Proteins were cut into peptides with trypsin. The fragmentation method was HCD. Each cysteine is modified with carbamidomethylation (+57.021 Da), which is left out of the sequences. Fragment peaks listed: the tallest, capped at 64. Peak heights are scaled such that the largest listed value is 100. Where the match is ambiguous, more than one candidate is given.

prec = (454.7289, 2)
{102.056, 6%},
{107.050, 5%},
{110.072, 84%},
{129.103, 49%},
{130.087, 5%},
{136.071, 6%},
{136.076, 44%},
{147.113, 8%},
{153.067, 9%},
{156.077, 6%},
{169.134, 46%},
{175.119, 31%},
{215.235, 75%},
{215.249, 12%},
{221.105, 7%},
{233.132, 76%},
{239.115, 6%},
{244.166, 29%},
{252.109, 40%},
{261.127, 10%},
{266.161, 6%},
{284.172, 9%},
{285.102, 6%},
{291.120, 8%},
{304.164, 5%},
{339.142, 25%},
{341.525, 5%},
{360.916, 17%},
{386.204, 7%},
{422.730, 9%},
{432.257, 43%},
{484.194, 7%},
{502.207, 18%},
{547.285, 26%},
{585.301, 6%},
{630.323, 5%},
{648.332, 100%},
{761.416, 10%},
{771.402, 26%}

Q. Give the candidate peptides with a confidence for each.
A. M(ox)LTDKER
Confidence: very strong, 99%
Competing matches: none

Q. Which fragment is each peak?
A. {"102.056": "Imm-E", "175.119": "y1", "233.132": "a2", "261.127": "b2", "304.164": "y2", "422.730": "prec-CH4SO²⁺", "432.257": "y3", "547.285": "y4", "630.323": "y5-H2O", "648.332": "y5", "761.416": "y6"}

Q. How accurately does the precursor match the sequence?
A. Theoretical m/z 454.7289; mass error -0.1 ppm.